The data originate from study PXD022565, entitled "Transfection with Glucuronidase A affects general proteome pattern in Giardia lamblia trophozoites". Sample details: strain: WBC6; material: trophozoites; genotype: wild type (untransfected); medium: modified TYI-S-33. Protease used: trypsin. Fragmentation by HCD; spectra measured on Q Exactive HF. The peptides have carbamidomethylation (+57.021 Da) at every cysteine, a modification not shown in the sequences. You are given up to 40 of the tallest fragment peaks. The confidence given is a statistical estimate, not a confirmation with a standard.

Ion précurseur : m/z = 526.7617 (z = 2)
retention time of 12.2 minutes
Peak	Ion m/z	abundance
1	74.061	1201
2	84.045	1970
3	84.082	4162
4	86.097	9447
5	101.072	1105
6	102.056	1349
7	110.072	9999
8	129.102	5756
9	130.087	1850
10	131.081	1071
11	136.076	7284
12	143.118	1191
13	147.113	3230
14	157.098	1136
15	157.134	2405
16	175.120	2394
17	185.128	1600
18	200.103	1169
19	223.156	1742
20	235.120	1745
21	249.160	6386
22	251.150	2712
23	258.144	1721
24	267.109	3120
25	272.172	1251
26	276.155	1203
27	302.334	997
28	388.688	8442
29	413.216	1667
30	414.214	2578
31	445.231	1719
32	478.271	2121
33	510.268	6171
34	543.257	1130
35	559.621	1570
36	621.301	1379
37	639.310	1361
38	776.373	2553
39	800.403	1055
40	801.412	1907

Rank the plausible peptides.
#1 YLHEPHEK [confident, 99%]

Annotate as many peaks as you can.
84.045 Imm-E-18 | 84.082 Imm-K-17 | 86.097 Imm-L/I | 102.056 Imm-E | 110.072 Imm-H | 129.102 y1-18 | 130.087 y1-17 | 136.076 Imm-Y | 147.113 y1 | 223.156 int. LH-28 | 235.120 int. PH | 249.160 a2 | 251.150 int. LH | 258.144 y2-18 | 267.109 int. HE | 276.155 y2 | 388.688 y6^2 | 413.216 y3 | 414.214 b3 | 445.231 y7^2 | 510.268 y4 | 543.257 b4 | 621.301 y5-18 | 639.310 y5 | 776.373 y6

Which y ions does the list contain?
y1, y2, y3, y4, y5, y6 and y7.

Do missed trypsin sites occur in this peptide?
No, none.